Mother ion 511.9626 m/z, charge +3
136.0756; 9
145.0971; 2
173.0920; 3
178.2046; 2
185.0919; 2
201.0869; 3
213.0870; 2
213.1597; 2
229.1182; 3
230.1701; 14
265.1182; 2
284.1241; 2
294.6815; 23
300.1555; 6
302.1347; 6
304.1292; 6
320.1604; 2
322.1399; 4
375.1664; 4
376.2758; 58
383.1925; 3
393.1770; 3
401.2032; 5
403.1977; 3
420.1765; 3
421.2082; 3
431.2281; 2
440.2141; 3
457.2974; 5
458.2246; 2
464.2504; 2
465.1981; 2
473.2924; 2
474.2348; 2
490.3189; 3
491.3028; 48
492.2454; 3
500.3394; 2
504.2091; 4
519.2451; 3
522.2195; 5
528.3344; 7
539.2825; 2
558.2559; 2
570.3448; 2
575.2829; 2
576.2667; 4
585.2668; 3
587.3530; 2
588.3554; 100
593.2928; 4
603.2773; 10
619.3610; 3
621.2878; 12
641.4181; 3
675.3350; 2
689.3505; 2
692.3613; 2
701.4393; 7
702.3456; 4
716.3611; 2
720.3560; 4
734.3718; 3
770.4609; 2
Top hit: VGYTAEVLLPDK[TMT6plex]
Est. probability: 99%
Elemental formula: C68[13C]4H117N14[15N]O21
Monoisotopic mass: 1532.8653 Da
Error: +0.4 ppm
Backbone bonds with an ion: 9 of 11
From protein: SEC14-like protein 4 (Sec14l4, Q8R0F9)
Species: Mus musculus
Neutral mass: 1532.866 Da
Annotation: 376.2758 = y(1); 491.3028 = y(2); 588.3554 = y(3); 294.6815 = y(3)²⁺; 701.4393 = y(4); 457.2974 = y(6)²⁺; 320.1604 = b(3); 421.2082 = b(4); 492.2454 = b(5); 621.2878 = b(6); 720.3560 = b(7); 473.2924 = y(2)-H2O; 570.3448 = y(3)-H2O; 403.1977 = b(4)-H2O; 474.2348 = b(5)-H2O; 603.2773 = b(6)-H2O; 702.3456 = b(7)-H2O; 464.2504 = a(5); 593.2928 = a(6); 692.3613 = a(7); 145.0971 = TA-CO internal; 173.0920 = TA internal; 185.0919 = PD-CO internal; 201.0869 = AE internal; 213.0870 = PD internal; 213.1597 = VL internal; 229.1182 = EV internal; 265.1182 = YT internal; 284.1241 = TAE-H2O internal; 300.1555 = AEV internal; 302.1347 = TAE internal; 304.1292 = GYT-H2O internal; 322.1399 = GYT internal; 393.1770 = GYTA internal; 401.2032 = TAEV internal; 465.1981 = YTAE internal; 136.0756 = imm(Y); 230.1701 = cleaved tag

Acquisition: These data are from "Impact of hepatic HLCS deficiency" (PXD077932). Organism of origin: Mus musculus. Sample details: run type: fraction series; material: liver; genotype: Hlcs floxed; time: 24 h fasted; tmt mix: eGFP-injected control and iCre-injected Hlcs liver knockout; fraction: 16. The digesting enzyme was trypsin. Instrument used: Orbitrap Fusion Lumos. Fragmentation used: HCD.